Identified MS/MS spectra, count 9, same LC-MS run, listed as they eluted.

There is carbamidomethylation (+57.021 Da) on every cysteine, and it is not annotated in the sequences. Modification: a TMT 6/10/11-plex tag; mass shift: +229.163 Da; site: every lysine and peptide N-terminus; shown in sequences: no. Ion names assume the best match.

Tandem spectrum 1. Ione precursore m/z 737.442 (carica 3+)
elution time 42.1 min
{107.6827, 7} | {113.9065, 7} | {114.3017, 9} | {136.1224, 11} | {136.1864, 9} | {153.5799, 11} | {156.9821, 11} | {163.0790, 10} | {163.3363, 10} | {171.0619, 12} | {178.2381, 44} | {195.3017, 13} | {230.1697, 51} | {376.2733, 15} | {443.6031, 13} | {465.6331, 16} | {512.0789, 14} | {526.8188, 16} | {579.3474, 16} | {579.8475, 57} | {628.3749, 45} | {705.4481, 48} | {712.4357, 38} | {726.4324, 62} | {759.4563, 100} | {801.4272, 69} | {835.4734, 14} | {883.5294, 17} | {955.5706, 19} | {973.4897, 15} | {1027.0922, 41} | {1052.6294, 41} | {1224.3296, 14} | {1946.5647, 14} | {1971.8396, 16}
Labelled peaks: 230.1697 -> whole tag, 376.2733 -> y1, 526.8188 -> y8^2, 579.8475 -> b7^2, 628.3749 -> b8^2, 705.4481 -> y9^2, 726.4324 -> b10^2, 759.4563 -> y5, 801.4272 -> b6, 883.5294 -> y12^2, 955.5706 -> y7, 1052.6294 -> y8
Peptide call: ASGQLDKPPVPSQAK
Confidence: good
Molecular formula: C90[13C]12H171N22[15N]3O28
Backbone bonds with an ion: 6 of 14
Source protein: Rab-GAP TBC domain-containing protein (TBC1D10A, A0ABI7YQQ4)
Species: Felis catus
Order not shown by the fragments: A1-G3, Q4-D6, P9-V10, P11-A14

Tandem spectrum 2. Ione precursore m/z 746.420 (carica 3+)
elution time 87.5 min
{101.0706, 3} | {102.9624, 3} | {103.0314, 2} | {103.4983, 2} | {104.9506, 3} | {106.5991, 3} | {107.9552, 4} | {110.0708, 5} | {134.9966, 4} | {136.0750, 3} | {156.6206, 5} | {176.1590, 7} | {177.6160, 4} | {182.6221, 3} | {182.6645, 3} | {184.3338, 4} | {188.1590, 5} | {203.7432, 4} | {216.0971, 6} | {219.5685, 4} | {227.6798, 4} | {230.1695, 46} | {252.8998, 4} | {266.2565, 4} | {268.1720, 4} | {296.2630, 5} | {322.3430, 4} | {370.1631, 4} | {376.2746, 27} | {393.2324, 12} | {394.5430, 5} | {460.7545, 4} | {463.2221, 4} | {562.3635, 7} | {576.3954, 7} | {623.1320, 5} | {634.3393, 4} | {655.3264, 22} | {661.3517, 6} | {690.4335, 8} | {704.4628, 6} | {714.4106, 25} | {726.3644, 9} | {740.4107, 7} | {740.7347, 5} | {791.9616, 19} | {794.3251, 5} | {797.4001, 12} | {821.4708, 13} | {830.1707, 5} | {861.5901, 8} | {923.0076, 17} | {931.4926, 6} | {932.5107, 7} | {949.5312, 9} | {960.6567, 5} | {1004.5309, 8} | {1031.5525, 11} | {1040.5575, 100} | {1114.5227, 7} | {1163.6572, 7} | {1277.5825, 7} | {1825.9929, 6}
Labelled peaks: 101.0706 -> Q immonium, 136.0750 -> Y immonium, 230.1695 -> whole tag, 376.2746 -> y1, 393.2324 -> b1, 562.3635 -> y5^2, 655.3264 -> b3, 726.3644 -> b4, 740.4107 -> precursor-H2O^3, 740.7347 -> precursor-NH3^3, 791.9616 -> y10^2, 797.4001 -> b5, 861.5901 -> y3, 923.0076 -> y12^2, 931.4926 -> b12^2, 960.6567 -> y4, 1114.5227 -> b8, 1277.5825 -> b9
Peptide call: YFDAATSEYVQKK
Confidence: firm
Molecular formula: C95[13C]12H164N19[15N]3O29
Backbone bonds with an ion: 8 of 12
Source protein: Fructose-1,6-bisphosphatase isozyme 2 (FBP2, A0ABI7WG32)
Species: Felis catus
Order not shown by the fragments: F2-D3, T6-E8, Q11-K12

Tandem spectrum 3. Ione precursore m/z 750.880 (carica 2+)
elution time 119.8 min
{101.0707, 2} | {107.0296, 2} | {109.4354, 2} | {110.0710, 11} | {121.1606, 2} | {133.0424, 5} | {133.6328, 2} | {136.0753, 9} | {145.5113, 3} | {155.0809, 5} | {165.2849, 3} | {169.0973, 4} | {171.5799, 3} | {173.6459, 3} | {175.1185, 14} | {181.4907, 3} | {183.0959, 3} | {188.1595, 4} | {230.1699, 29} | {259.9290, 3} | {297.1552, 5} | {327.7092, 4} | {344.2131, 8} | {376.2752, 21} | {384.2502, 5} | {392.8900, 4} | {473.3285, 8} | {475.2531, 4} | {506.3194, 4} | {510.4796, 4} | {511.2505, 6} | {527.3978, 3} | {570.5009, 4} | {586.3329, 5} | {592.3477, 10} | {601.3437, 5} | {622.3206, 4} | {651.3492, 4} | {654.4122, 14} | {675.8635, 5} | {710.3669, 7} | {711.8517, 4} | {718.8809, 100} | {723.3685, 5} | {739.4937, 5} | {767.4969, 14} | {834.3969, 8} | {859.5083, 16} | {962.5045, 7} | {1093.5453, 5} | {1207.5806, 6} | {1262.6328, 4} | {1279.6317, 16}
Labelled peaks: 175.1185 -> y1, 230.1699 -> whole tag, 344.2131 -> b1, 475.2531 -> b2, 586.3329 -> y5-NH3, 622.3206 -> b3, 718.8809 -> precursor-CH4SO^2, 834.3969 -> b5-CH4SO, 962.5045 -> y8-CH4SO, 1093.5453 -> y9-CH4SO
Peptide call: NMFEM[Oxidation]PFLAR
Confidence: good
Molecular formula: C65[13C]4H106N15[15N]O17S2
Backbone bonds with an ion: 4 of 9
Source protein: Milk fat globule EGF and factor V/VIII domain containing (MFGE8, A0ABI7YUF9)
Species: Felis catus
Order not shown by the fragments: E4-A9

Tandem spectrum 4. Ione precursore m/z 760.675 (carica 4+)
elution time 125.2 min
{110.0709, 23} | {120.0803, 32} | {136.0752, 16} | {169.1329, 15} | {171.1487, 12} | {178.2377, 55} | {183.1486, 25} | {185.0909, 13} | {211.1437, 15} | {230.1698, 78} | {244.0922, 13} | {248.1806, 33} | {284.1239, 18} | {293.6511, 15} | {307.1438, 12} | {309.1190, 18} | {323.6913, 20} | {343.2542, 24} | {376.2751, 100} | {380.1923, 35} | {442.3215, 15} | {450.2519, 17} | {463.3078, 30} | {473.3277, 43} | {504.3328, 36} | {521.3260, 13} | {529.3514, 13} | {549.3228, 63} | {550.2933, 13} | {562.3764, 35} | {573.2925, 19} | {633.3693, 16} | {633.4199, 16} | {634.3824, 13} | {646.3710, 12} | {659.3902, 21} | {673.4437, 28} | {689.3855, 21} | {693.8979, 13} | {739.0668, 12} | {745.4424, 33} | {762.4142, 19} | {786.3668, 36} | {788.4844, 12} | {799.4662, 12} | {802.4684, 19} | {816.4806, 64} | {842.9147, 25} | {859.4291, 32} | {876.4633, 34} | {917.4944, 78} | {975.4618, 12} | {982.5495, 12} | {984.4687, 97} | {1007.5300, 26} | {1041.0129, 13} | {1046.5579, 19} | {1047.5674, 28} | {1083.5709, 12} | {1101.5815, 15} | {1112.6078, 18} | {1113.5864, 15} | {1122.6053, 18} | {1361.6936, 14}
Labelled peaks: 136.0752 -> Y immonium, 230.1698 -> whole tag, 376.2751 -> y1, 450.2519 -> b2, 521.3260 -> a3, 549.3228 -> b3, 562.3764 -> y3, 633.4199 -> y4, 646.3710 -> b4, 745.4424 -> b5, 788.4844 -> a6, 816.4806 -> b6, 982.5495 -> y7, 1007.5300 -> y14^2, 1112.6078 -> y16^2, 1113.5864 -> b17-H2O^2, 1122.6053 -> b17^2
Peptide call: GYVPVAPICTDKINAADYASVK
Confidence: firm
Molecular formula: C129[13C]12H226N29[15N]3O39S
Backbone bonds with an ion: 11 of 21
Source protein: Putative protein-lysine deacylase ABHD14B (ABHD14B, A0ABI8A1N4)
Species: Felis catus
Order not shown by the fragments: G1-Y2, P7-I8, C9-A15, A16-D17, S20-V21

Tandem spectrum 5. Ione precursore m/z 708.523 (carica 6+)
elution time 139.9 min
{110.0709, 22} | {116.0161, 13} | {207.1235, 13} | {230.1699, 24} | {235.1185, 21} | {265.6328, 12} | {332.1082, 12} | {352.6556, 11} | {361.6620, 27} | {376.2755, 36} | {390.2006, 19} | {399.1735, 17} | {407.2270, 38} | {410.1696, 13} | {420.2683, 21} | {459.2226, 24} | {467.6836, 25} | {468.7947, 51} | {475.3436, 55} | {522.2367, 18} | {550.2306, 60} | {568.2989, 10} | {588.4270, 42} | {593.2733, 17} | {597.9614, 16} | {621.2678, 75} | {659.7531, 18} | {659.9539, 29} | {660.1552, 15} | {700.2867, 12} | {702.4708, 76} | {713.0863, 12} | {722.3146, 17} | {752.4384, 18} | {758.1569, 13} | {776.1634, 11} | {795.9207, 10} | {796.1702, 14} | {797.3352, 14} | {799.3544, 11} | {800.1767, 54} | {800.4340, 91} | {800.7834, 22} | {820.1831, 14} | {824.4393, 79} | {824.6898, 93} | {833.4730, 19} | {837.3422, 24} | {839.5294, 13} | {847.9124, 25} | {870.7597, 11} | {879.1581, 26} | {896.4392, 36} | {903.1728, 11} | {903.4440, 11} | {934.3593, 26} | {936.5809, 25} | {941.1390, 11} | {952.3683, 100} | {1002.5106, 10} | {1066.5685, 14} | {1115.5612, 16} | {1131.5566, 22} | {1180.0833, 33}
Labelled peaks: 110.0709 -> H immonium, 207.1235 -> PH-CO internal, 230.1699 -> whole tag, 235.1185 -> PH internal, 332.1082 -> TDD internal, 376.2755 -> y1, 390.2006 -> b1, 420.2683 -> y5^2, 468.7947 -> y6^2, 475.3436 -> y2, 522.2367 -> a2, 550.2306 -> b2, 568.2989 -> PLVEE internal, 588.4270 -> y3, 593.2733 -> a3, 621.2678 -> b3, 700.2867 -> PACYAH internal, 702.4708 -> y4, 713.0863 -> y14^3, 722.3146 -> b4, 752.4384 -> y11^2, 833.4730 -> y17^3, 837.3422 -> b5, 839.5294 -> y5, 879.1581 -> y18^3, 934.3593 -> b6-H2O, 936.5809 -> y6, 952.3683 -> b6, 1066.5685 -> y23^3
Peptide call: CCATDDPPACYAHVFDEFKPLVEEPHNLVK
Confidence: firm
Molecular formula: C181[13C]12H292N43[15N]3O55S3
Backbone bonds with an ion: 17 of 29
Source protein: Albumin (ALB, P49064)
Species: Felis catus
Order not shown by the fragments: P8-A12, V14-D16, E17-K19, P20-E24

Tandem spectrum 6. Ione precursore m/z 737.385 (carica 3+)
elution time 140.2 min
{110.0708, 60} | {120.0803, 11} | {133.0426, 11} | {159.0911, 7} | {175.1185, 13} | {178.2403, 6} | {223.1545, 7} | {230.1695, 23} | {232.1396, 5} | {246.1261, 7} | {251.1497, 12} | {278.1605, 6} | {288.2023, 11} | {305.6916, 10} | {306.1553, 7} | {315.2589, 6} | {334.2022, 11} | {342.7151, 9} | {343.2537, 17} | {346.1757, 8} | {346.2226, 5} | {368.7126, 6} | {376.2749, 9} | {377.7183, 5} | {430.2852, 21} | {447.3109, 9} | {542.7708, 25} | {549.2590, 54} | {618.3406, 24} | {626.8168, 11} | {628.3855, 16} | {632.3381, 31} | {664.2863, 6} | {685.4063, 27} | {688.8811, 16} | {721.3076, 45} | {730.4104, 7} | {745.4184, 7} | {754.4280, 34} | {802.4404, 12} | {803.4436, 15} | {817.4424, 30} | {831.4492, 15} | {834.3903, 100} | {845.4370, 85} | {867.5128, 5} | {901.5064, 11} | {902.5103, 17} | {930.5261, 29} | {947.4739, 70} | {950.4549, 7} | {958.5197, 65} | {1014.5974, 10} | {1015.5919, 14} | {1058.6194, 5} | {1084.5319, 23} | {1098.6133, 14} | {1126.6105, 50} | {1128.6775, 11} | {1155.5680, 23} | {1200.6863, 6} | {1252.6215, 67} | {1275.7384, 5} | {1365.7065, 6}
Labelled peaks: 110.0708 -> H immonium, 133.0426 -> C(cam) immonium, 159.0911 -> W immonium, 175.1185 -> y1, 223.1545 -> HL-CO internal, 230.1695 -> whole tag, 232.1396 -> y2, 251.1497 -> HL internal, 306.1553 -> PAH internal, 315.2589 -> a1, 343.2537 -> b1, 430.2852 -> b2, 542.7708 -> y9^2, 549.2590 -> y4, 626.8168 -> y11^2, 628.3855 -> b4, 632.3381 -> b10^2, 664.2863 -> y5, 685.4063 -> b5, 688.8811 -> b11^2, 721.3076 -> y6, 745.4184 -> b12^2, 817.4424 -> a6, 831.4492 -> b14^2, 834.3903 -> y7, 845.4370 -> b6, 930.5261 -> a7, 947.4739 -> y8, 958.5197 -> b7, 1084.5319 -> y9, 1098.6133 -> a9, 1126.6105 -> b9, 1155.5680 -> y10, 1252.6215 -> y11, 1365.7065 -> y12
Peptide call: ISPTGCLPAHLLGDMWGR
Confidence: firm
Molecular formula: C95[13C]4H157N26[15N]O26S2
Backbone bonds with an ion: 15 of 17
Order not shown by the fragments: P3-T4, M15-W16

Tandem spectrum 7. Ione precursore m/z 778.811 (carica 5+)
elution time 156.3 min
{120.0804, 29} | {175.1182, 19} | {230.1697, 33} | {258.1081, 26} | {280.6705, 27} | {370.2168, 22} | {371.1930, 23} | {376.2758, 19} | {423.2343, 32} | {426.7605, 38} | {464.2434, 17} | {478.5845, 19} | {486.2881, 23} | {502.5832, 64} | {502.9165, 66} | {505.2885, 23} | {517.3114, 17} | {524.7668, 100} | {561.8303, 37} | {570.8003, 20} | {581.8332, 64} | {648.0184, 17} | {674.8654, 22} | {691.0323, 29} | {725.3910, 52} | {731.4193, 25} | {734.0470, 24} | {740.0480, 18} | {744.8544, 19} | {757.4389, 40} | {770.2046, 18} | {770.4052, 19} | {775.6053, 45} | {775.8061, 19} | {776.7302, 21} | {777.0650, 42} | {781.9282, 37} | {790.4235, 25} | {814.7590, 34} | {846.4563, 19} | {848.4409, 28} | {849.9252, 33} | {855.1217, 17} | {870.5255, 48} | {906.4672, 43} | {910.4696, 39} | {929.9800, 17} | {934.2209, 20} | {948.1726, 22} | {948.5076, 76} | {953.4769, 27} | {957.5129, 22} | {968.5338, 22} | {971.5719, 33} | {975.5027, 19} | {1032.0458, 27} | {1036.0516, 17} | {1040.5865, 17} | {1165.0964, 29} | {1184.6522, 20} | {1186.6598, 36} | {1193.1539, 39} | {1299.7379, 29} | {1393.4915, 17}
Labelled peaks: 120.0804 -> F immonium, 175.1182 -> y1, 230.1697 -> whole tag, 258.1081 -> EQ internal, 280.6705 -> b3^2, 371.1930 -> EQL internal, 423.2343 -> y3, 464.2434 -> b9^3, 502.5832 -> b10^3, 502.9165 -> b10^3+i, 517.3114 -> y8^2, 524.7668 -> b7^2, 581.8332 -> y9^2, 648.0184 -> b14^3, 674.8654 -> y11^2, 691.0323 -> b15^3, 725.3910 -> y12^2, 734.0470 -> b16^3, 744.8544 -> b10-NH3^2, 776.7302 -> b17^3, 777.0650 -> b17^3+i, 781.9282 -> y13^2, 790.4235 -> y6-NH3, 849.9252 -> b12-NH3^2, 906.4672 -> b13-NH3^2, 910.4696 -> y15^2, 948.1726 -> y23^3, 1036.0516 -> b15^2, 1184.6522 -> y20-NH3^2, 1193.1539 -> y20^2
Peptide call: SSRPEFDWRDPLLLEEQLTADEILIRDTFR
Confidence: good
Molecular formula: C171[13C]4H274N45[15N]O54
Backbone bonds with an ion: 14 of 29
Source protein: Glutaryl-CoA dehydrogenase, mitochondrial (GCDH, A0ABI8ARR6)
Species: Felis catus
Order not shown by the fragments: S1-R3, P4-D7, W8-R9, P11-L14, A20-D21, I23-D27, T28-F29

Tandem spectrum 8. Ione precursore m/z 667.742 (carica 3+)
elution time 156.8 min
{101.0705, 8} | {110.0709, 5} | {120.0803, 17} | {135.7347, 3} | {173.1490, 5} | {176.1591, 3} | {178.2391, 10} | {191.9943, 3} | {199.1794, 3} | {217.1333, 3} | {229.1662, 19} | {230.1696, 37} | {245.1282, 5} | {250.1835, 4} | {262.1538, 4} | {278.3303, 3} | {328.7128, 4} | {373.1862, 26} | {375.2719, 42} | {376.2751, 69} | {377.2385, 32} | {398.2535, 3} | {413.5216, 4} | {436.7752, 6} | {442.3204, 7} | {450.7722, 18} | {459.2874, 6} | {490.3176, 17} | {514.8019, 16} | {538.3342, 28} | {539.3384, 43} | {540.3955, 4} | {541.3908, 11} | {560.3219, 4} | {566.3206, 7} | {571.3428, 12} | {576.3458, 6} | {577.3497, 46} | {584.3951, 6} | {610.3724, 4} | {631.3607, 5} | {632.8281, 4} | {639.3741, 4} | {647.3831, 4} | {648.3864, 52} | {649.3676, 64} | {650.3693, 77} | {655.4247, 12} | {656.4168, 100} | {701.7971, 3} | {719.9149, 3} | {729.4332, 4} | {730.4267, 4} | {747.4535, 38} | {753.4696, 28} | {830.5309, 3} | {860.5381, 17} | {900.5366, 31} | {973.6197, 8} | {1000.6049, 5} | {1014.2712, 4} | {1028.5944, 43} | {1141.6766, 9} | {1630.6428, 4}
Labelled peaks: 101.0705 -> Q immonium, 120.0803 -> F immonium, 217.1333 -> PF-CO internal, 230.1696 -> whole tag, 245.1282 -> PF internal, 373.1862 -> PFQ internal, 376.2751 -> y1, 442.3204 -> b2, 490.3176 -> y2, 541.3908 -> b3, 560.3219 -> y3-NH3, 577.3497 -> y3, 631.3607 -> y4-NH3, 648.3864 -> y4, 656.4168 -> b4, 730.4267 -> y5-NH3, 747.4535 -> y5, 753.4696 -> b5, 860.5381 -> y6, 900.5366 -> b6, 973.6197 -> y7, 1000.6049 -> a7, 1028.5944 -> b7, 1141.6766 -> b8
Peptide call: VIVDPFQILVASNK
Confidence: firm
Molecular formula: C88[13C]8H159N19[15N]2O24
Backbone bonds with an ion: 12 of 13
Source protein: TP53RK binding protein (TPRKB, A0ABI7XF25)
Species: Felis catus
Order not shown by the fragments: V1-I2

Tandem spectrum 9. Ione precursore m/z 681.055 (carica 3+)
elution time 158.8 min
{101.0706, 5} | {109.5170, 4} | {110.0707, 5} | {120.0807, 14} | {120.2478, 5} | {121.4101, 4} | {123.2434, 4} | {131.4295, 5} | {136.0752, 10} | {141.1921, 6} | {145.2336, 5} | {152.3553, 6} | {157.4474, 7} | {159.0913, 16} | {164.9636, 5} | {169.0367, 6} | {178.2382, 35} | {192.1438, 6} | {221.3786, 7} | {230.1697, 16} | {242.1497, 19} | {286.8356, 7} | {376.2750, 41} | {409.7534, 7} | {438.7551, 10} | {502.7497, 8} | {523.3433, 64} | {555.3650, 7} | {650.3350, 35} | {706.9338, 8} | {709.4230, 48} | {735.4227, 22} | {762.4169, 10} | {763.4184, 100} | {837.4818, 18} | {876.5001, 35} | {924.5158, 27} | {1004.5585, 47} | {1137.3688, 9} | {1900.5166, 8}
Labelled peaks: 101.0706 -> Q immonium, 120.0807 -> F immonium, 159.0913 -> W immonium, 230.1697 -> whole tag, 242.1497 -> LQ internal, 376.2750 -> y1, 523.3433 -> y2, 650.3350 -> b4, 709.4230 -> y3, 735.4227 -> a5, 763.4184 -> b5, 837.4818 -> y4, 876.5001 -> b6, 924.5158 -> y5, 1004.5585 -> b7
Peptide call: FESGILQLSQWFK
Confidence: firm
Molecular formula: C92[13C]8H151N19[15N]2O24
Backbone bonds with an ion: 9 of 12
Source protein: Prostaglandin reductase 2 (PTGR2, A0ABI8A830)
Species: Felis catus
Order not shown by the fragments: F1-G4

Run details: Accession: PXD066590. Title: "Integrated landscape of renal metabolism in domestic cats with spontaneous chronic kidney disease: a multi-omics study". Sampled organism(s): Felis catus. Experimental condition: material: kidney medulla. The digesting enzyme was trypsin. The mass spectrometer was Orbitrap Fusion Lumos.